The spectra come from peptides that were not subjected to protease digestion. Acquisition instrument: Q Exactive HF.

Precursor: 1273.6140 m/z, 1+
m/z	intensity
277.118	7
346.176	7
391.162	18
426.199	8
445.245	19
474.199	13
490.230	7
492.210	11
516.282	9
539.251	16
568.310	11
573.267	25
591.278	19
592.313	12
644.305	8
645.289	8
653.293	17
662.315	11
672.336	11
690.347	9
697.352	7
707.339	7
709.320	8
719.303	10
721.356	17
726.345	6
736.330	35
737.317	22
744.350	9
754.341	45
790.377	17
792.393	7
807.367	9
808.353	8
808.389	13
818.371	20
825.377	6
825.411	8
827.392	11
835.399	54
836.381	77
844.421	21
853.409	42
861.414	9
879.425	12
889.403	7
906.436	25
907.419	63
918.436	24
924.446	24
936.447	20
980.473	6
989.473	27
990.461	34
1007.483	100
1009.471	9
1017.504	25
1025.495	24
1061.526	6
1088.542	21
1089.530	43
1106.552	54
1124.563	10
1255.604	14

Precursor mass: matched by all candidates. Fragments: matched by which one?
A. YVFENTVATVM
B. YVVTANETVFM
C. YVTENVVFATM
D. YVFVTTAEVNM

Candidate A: YVFENTVATVM. Tally of matched b and y ions: 7 for A, 1 for B, 1 for C and 2 for D.

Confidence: 99%
Assigned peaks:
b4: 539.251
b5 +N: 653.293
b6 +T: 754.341
b7 +V: 853.409
b8 +A: 924.446
b9 +T: 1025.495
b10 +V: 1124.563
b6-18: 736.330
b6-17: 737.317
b7-18: 835.399
b7-17: 836.381
b8-18: 906.436
b8-17: 907.419
b9-18: 1007.483
b10-18: 1106.552
a6: 726.345
a7: 825.411
prec-18: 1255.604
internal FE: 277.118
internal FEN: 391.162
internal VFEN: 490.230
internal FENT: 492.210